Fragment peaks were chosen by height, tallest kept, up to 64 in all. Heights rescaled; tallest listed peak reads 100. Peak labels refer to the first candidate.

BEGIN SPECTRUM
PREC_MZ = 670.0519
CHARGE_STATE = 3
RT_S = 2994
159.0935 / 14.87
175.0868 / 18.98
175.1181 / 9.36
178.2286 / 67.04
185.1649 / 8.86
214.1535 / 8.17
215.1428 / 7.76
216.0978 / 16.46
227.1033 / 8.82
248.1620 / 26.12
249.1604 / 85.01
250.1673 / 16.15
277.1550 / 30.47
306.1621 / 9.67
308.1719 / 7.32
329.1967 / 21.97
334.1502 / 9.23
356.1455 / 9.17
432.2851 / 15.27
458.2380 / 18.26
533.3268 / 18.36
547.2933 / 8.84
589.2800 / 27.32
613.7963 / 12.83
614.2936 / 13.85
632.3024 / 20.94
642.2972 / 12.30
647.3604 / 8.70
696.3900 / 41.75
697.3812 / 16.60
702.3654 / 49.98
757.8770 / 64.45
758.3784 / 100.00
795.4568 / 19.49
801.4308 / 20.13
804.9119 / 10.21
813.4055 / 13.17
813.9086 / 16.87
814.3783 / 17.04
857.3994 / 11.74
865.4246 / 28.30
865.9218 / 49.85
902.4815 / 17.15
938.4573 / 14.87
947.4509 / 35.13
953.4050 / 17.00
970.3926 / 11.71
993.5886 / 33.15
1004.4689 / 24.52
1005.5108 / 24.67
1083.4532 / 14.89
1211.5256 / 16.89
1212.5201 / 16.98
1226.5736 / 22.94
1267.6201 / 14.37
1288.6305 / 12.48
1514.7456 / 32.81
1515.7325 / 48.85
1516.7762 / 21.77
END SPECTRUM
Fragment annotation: 175.1181 = y1 +R, 329.1967 = y3 +PG, 458.2380 = y4 +E, 589.2800 = y5 +M, 702.3654 = y6 +I, 801.4308 = y7 +V, 902.4815 = y8 +T, 215.1428 = b2 +TI, 993.5886 = b10
Best match: TIRPQLVAGGLTVIMEPGR
Confidence: 0.90
Molecular formula: C88H154N26O25S
Theoretical neutral mass: 2007.1299 Da
Mass error: +2.0 ppm
Explained intensity: 15%
Order not shown by the fragments: T1-I2, R3-G10, P17-G18

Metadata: Sample: Pyropia haitanensis. The study asks how the intertidal red alga Neoporphyra haitanensis responds at the protein level to desiccation and rehydration cycling. Thalli were air-dried to set relative water contents and then rehydrated. These runs compare fully hydrated thalli with thalli dried to 5% relative water content, using label-free proteomics. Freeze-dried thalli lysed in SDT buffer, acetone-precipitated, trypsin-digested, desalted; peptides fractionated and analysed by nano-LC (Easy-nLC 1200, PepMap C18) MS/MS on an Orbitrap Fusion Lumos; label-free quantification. Conditions of this sample: material: thalli; treatment: desiccation to 5% relative water content. The digest was prepared with trypsin. Instrument: Orbitrap Fusion Lumos; fragmentation: HCD.